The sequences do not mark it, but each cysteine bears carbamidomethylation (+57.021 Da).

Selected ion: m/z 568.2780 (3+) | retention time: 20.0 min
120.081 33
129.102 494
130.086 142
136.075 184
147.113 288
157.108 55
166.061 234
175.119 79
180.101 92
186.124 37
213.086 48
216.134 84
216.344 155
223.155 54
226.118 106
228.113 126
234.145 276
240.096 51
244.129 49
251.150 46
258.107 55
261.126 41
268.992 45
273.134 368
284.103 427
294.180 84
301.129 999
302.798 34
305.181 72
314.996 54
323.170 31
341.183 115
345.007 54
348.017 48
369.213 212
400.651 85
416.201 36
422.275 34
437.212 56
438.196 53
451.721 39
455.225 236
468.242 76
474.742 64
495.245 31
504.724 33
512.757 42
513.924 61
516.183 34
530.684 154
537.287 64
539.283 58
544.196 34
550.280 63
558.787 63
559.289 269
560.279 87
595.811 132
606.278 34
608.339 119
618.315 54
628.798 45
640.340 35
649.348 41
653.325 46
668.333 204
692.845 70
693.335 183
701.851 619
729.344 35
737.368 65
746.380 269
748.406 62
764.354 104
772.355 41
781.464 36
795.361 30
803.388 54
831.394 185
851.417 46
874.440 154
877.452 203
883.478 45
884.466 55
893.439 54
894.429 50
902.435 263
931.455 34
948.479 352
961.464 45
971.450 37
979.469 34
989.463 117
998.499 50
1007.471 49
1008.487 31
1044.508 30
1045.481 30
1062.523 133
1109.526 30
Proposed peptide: YHPDKNPNEGEKFK
Confidence in the match: confident
Other possibilities: -
Modified residues: none | Chemical formula: C76H111N21O24 | Share of listed intensity explained: 43% | Bond coverage: 11 of 13 | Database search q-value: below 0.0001 | From protein: DnaJ homolog subfamily A member 1 (Dnaja1, P63037) | Position in protein: 33-46 | Taxon: Mus musculus | Residues the ladder does not order: N8-E9, G10-E11
Fragment annotation: 147.11 y1; 294.18 y2; 422.28 y3; 608.34 y5; 851.42 y7; 948.48 y8; 474.74 y8^2+; 1062.52 y9; 595.81 y10^2+; 653.33 y11^2+; 701.85 y12^2+; 513.92 y13^3+; 301.13 b2; 129.10 y1-H2O; 130.09 y1-NH3; 931.46 y8-NH3; 1044.51 y9-H2O; 692.85 y12-H2O^2+; 693.34 y12-NH3^2+; 273.13 a2; 341.18 internal PDK; 455.23 internal PDKN; 120.08 imm F; 136.08 imm Y

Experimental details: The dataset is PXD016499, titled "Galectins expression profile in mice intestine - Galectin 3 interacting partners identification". Sample organism: Mus musculus. Experimental condition: strain: C57BL/6; material: jejunum enterocytes. Protein digestion was performed with trypsin. Frag. method: HCD.